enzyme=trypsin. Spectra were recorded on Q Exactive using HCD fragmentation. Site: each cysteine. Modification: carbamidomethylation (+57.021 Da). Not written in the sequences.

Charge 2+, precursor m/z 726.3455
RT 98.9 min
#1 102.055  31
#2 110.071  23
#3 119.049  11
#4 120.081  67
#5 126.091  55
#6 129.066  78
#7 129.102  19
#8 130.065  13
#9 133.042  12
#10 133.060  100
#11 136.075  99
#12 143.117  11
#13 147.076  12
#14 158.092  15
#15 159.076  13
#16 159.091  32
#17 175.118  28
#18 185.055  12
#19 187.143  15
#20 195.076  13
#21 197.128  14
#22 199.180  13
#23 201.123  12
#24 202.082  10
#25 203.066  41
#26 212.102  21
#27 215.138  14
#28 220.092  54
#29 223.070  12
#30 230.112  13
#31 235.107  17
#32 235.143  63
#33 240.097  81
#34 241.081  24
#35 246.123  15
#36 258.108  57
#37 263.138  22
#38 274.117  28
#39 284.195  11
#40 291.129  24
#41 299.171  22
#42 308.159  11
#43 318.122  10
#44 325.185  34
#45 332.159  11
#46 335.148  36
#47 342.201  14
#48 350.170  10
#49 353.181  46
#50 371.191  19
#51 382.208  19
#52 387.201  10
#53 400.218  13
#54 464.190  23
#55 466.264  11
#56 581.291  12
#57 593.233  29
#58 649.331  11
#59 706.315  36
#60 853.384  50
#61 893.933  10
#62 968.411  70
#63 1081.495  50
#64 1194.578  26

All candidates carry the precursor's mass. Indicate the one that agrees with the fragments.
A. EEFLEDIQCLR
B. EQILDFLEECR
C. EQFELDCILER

B
Matched b and y ions per candidate: 1 for A, 11 for B and 3 for C.

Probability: 0.99
Interpreted peaks: 102.055 = a1; 120.081 = imm(F); 133.042 = imm(C(cam)); 158.092 = y1-NH3; 175.118 = y1; 230.112 = a2; 240.097 = b2-H2O; 241.081 = b2-NH3; 258.108 = b2; 318.122 = y2-NH3; 335.148 = y2; 342.201 = internal ILD; 353.181 = b3-H2O; 371.191 = b3; 464.190 = y3; 466.264 = b4-H2O; 581.291 = b5-H2O; 593.233 = y4; 706.315 = y5; 853.384 = y6; 968.411 = y7; 1081.495 = y8; 1194.578 = y9